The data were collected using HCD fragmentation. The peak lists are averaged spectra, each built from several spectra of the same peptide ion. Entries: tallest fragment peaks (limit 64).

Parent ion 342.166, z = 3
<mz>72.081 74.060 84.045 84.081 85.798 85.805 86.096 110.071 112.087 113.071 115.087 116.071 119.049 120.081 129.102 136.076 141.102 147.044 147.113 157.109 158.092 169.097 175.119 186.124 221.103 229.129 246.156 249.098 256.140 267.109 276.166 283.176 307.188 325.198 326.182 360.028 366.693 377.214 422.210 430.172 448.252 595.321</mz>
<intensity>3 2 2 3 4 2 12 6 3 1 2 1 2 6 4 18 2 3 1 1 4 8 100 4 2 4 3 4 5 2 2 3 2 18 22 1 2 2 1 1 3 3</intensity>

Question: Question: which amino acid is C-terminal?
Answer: Arginine, R.

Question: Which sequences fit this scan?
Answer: YEHFATTR, 99%

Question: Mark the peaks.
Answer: 74.060 [imm. T], 84.045 [imm. E-H2O], 110.071 [imm. H], 112.087 [imm. R-NH3], 120.081 [imm. F], 136.076 [imm. Y], 157.109 [y1-H2O+], 158.092 [y1-NH3+], 175.119 [y1+], 249.098 [internal EH-H2O], 267.109 [internal EH], 276.166 [y2+], 366.693 [y6++], 377.214 [y3+], 422.210 [y7-H2O++], 430.172 [b3+], 448.252 [y4+], 595.321 [y5+]

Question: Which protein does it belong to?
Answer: Cytosine permease (codB, P0AA82), residues 350 to 357.

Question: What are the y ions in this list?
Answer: y1, y2, y3, y4, y5 and y6.

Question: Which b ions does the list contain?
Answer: b3.

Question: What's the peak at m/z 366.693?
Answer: m/z 366.693 is identified as y6++, representing the last 6 residues (HFATTR), charge 2+.